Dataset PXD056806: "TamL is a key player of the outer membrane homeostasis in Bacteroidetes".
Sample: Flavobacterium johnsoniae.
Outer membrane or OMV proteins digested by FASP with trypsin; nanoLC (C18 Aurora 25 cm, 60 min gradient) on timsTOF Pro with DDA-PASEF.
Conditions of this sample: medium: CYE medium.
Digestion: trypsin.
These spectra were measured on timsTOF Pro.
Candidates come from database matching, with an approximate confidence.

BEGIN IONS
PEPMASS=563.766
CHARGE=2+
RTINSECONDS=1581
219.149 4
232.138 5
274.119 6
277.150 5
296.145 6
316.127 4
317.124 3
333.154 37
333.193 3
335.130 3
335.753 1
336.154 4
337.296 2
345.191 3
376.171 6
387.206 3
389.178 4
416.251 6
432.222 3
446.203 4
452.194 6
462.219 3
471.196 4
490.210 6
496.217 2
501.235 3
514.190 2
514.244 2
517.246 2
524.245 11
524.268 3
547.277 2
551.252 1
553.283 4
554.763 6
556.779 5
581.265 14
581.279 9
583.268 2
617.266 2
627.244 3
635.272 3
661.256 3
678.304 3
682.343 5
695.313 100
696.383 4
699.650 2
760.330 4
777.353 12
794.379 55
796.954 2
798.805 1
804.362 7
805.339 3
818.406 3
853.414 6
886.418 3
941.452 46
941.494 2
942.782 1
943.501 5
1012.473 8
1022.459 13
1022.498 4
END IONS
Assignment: NAFVNGYEGR
Conf.: confident
Next best: none
Modifications: none
Chemical formula: C49H71N15O16
Matched intensity: 62%
Protein: RagB/SusD domain protein (Fjoh_2044, A5FI96)
Species: Flavobacterium johnsoniae
Order taken from the database: Y7-E8, G9-R10
Fragment assignments: y2+ = 232.138; b3-NH3+ = 316.127; b3+ = 333.154; y7-NH3++ = 389.178; b4+ = 432.222; y8-H2O++ = 462.219; y4+ = 524.245; p-H2O++ = 554.763; y5+ = 581.265; y6+ = 695.313; y7-NH3+ = 777.353; y7+ = 794.379; y8+ = 941.452; y9+ = 1012.473